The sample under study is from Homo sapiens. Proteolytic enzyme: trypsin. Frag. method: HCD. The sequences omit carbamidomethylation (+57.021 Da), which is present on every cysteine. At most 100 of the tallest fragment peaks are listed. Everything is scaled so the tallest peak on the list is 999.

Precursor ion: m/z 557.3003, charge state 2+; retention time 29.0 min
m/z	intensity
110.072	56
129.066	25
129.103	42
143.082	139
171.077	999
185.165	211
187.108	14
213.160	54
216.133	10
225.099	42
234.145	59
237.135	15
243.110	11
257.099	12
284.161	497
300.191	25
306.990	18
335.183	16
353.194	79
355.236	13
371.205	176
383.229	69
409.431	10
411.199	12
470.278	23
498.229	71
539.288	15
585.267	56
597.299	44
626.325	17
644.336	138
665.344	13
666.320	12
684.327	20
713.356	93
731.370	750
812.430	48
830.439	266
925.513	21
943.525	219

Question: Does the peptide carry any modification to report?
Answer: Yes: acetylation on the N-terminus.

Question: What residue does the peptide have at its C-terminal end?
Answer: The residue is lysine (K).

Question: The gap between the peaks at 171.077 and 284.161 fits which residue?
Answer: The difference is 113.084, which corresponds to leucine or isoleucine (L/I), residue mass 113.084.

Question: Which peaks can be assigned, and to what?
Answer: 234.145 (y2 +SK); 371.205 (y3 +H); 470.278 (y4 +V); 731.370 (y7 +SSS); 830.439 (y8 +V); 943.525 (y9 +L); 171.077 (b1 +(ac)-Q); 284.161 (b2 +L); 383.229 (b3 +V); 129.103 (y1-H2O); 216.133 (y2-H2O); 353.194 (y3-H2O); 713.356 (y7-H2O); 812.430 (y8-H2O); 925.513 (y9-H2O); 539.288 (b5-H2O); 143.082 (a1); 355.236 (a3); 185.165 (int LV-CO); 187.108 (int VS); 213.160 (int LV); 225.099 (int HS); 237.135 (int VH); 300.191 (int LVS); 411.199 (int SSVH); 110.072 (imm. H)

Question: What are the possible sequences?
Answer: (ac)-QLVSSSVHSK [99%]

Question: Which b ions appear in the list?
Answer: b1, b2 and b3.

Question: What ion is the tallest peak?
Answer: Peak m/z 171.077 -> b1: the first residue (Q), charge 1+.